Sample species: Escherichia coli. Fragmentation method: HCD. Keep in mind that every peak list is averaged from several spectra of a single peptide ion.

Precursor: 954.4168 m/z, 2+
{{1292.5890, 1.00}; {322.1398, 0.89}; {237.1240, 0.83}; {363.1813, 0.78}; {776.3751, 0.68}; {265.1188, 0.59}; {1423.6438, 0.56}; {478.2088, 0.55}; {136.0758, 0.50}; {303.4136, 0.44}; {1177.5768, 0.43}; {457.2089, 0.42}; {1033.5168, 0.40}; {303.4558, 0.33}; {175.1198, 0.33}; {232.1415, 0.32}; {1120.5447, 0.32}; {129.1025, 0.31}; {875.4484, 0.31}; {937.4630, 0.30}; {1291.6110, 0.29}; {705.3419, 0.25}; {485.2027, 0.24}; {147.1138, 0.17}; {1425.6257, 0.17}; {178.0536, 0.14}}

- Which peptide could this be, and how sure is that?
  - TYGYMN[Deamidated]GSSAVAQVN[Deamidated]MGR (secure, 99%)

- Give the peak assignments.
  175.12: y1, 232.14: y2, 363.18: y3, 478.21: y4, 705.34: y6, 776.38: y7, 875.45: y8, 1033.52: y10, 1120.54: y11, 1177.58: y12, 1292.59: y13, 1423.64: y14, 265.12: b2, 322.14: b3, 485.20: b4, 237.12: a2, 457.21: a4, 136.08: imm Y